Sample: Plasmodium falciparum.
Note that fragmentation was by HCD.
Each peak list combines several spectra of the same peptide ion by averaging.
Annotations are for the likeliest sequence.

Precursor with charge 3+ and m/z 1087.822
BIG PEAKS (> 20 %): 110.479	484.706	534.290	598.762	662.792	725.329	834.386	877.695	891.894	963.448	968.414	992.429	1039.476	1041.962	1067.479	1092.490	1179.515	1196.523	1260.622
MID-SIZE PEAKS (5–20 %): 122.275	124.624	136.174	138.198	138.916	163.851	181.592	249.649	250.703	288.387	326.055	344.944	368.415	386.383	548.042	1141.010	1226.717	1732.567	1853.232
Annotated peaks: 534.290 (y3 +ENK(itraq4)), 963.448 (y7), 1092.490 (y8 +E), 1179.515 (y9 +S), 725.329 (b5), 968.414 (b7 +EN), 484.706 (b7 2+), 1067.479 (b8 +V), 1196.523 (b9 +E), 598.762 (b9 2+), 662.792 (b10 2+ +Q), 891.894 (b14 2+), 992.429 (b16 2+ +SN), 1041.962 (b17 2+ +V), 1039.476 (a8)
Peptide call: (itraq4)-HAENEENVEQIETDSNVSEEANDENK(itraq4)
Probability: 0.90
Not ruled out: none close
Modifications: an iTRAQ 4-plex tag on the N-terminus and an iTRAQ 4-plex tag on K26; Theoretical neutral mass: 3260.4433 Da; Matched intensity: 55%; Protein: Surface protein P113 (P113, Q8ILP3); Order not fixed by the main ion series: H1-E5, E6-N7, I11-D14, S15-N16, E20-D23, E24-K26